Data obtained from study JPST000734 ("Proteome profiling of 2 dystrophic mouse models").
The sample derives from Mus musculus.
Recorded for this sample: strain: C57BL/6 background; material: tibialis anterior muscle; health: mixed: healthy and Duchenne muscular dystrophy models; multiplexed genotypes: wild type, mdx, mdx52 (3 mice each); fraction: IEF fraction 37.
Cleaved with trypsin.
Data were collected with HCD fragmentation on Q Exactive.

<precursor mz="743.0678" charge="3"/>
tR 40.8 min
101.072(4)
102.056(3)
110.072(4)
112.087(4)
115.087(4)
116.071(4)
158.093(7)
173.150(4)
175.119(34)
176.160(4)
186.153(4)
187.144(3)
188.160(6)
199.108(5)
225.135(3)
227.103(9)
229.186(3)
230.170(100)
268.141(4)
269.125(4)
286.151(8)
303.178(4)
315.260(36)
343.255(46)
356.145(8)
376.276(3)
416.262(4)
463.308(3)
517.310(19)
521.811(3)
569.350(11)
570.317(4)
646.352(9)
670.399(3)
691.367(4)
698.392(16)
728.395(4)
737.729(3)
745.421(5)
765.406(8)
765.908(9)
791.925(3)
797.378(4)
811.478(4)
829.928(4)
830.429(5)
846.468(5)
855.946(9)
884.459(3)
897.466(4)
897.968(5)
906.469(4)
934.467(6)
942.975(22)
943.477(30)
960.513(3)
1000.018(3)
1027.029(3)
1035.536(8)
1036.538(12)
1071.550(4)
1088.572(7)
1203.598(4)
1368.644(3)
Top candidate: (+229.16)-LPEELGRDQNTVETLQR
How sure: 0.99
Modifications: a TMT 6/10/11-plex tag on the N-terminus; Chemical formula: C91[13C]4H160N27[15N]O33; Precursor error: +0.4 ppm; Intensity explained: 83%; Bond coverage: 14 of 16; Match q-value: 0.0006; Protein: Spectrin beta chain, non-erythrocytic 1 (Sptbn1, Q62261); Measured neutral mass: 2226.182 Da; Residues the ladder does not order: P2-E3, G6-R7
Marked peaks:
* 230.170 = intact tag
* 343.255 = b1
* 315.260 = a1
* 175.119 = y1
* 943.477 = y8-NH3
* 942.975 = y16++
* 517.310 = y4
* 698.392 = b4
* 569.350 = b3
* 855.946 = b13++
* 765.908 = y13++ 13C
* 646.352 = y5
* 227.103 = internal PE
* 356.145 = internal PEE
* 286.151 = y2-NH3
* 765.406 = y13++
* 1088.572 = y9
* 158.093 = y1-NH3
* 934.467 = y16-NH3++
* 745.421 = y6
* 897.968 = b14-H2O++ 13C
* 830.429 = y14++ 13C
* 199.108 = internal PE-CO
* 846.468 = y7
* 303.178 = y2
* 570.317 = b8++
* 897.466 = b14-H2O++
* 112.087 = imm. R-NH3
* 1071.550 = y9-NH3
* 811.478 = b5
* 416.262 = y3
* 691.367 = b10++
* 101.072 = imm. Q
* 728.395 = y6-NH3
* 1203.598 = y10
* 906.469 = b14++
* 829.928 = y14++
* 960.513 = y8
* 670.399 = a4
* 102.056 = imm. E